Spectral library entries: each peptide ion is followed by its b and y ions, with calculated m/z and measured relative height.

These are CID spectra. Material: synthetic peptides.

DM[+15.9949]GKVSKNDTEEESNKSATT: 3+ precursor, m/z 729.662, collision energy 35
(1311.5547, 1%) y12
(1221.5416, 2%) b11
(1196.5277, 9%) y11
(1095.4800, 6%) y10
(1092.4990, 1%) b10
(1034.4604, 42%) b19++
(991.4513, 4%) b9
(983.9366, 75%) b18++
(966.4374, 19%) y9
(962.9584, 24%) y18++
(948.4180, 15%) b17++
(934.4476, 4%) y17++
(904.9020, 26%) b16++
(876.4244, 2%) b8
(870.4001, 23%) y16++
(840.8545, 23%) b15++
(837.3948, 16%) y8
(820.8659, 10%) y15++
(783.8331, 11%) b14++
(777.3499, 3%) y14++
(762.3815, 4%) b7
(740.3170, 6%) b13++
(713.3024, 4%) y13++
(708.3522, 100%) y7
(675.7957, 21%) b12++
(656.2809, 14%) y12++
(634.2865, 5%) b6
(621.3203, 10%) y6
(611.2744, 16%) b11++
(598.7675, 2%) y11++
(548.2437, 1%) y10++
(547.2545, 9%) b5
(546.7531, 4%) b10++
(507.2773, 6%) y5
(496.2293, 15%) b9++
(483.7224, 4%) y9++
(448.1860, 4%) b4
(438.7158, 4%) b8++
(381.6944, 1%) b7++
(320.0911, 2%) b3
(263.0696, 4%) b2
(221.1132, 3%) y2

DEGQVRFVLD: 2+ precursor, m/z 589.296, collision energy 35
(1044.5472, 2%) b9
(933.5153, 8%) y8
(931.4632, 47%) b8
(876.4938, 1%) y7
(832.3948, 5%) b7
(748.4352, 10%) y6
(685.3264, 7%) b6
(649.3668, 13%) y5
(531.7825, 3%) y9++
(529.2253, 8%) b5
(522.7773, 100%) b9++
(493.2657, 5%) y4
(467.2613, 7%) y8++
(466.2352, 12%) b8++
(430.1569, 5%) b4
(346.1973, 1%) y3
(302.0983, 1%) b3
(247.1288, 17%) y2
(245.0768, 4%) b2

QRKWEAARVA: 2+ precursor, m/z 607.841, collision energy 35
(930.5156, 16%) y8
(870.4581, 2%) b7
(802.4206, 7%) y7
(799.4210, 2%) b6
(728.3839, 11%) b5
(616.3413, 3%) y6
(599.3412, 100%) b4
(563.3174, 16%) b9++
(543.8120, 8%) y9++
(513.7832, 13%) b8++
(487.2987, 17%) y5
(465.7614, 1%) y8++
(416.2616, 1%) y4
(413.2619, 1%) b3
(345.2245, 2%) y3
(285.1670, 2%) b2

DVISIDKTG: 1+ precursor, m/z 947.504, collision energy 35
(872.4724, 100%) b8
(832.4775, 15%) y8
(771.4247, 13%) b7
(733.4091, 12%) y7
(643.3297, 15%) b6
(620.3250, 19%) y6
(533.2930, 5%) y5
(528.3028, 6%) b5
(420.2089, 12%) y4
(415.2187, 7%) b4
(328.1867, 5%) b3
(305.1819, 5%) y3

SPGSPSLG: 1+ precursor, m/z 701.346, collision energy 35
(626.3144, 50%) b7
(614.3144, 15%) y7
(517.2617, 9%) y6
(513.2303, 12%) b6
(460.2402, 18%) y5
(426.1983, 5%) b5
(373.2082, 100%) y4
(329.1456, 12%) b4
(276.1554, 4%) y3
(242.1135, 2%) b3

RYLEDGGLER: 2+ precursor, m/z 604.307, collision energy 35
(1051.5055, 9%) y9
(1033.4949, 17%) b9
(904.4523, 8%) b8
(888.4421, 4%) y8
(791.3682, 6%) b7
(775.3581, 2%) y7
(734.3468, 2%) b6
(677.3253, 81%) b5
(646.3155, 14%) y6
(562.2984, 13%) b4
(531.2885, 100%) y5
(517.2511, 1%) b9++
(474.2671, 1%) y4
(452.7298, 1%) b8++
(433.2558, 2%) b3
(320.1717, 2%) b2
(304.1616, 1%) y2
(175.1190, 5%) y1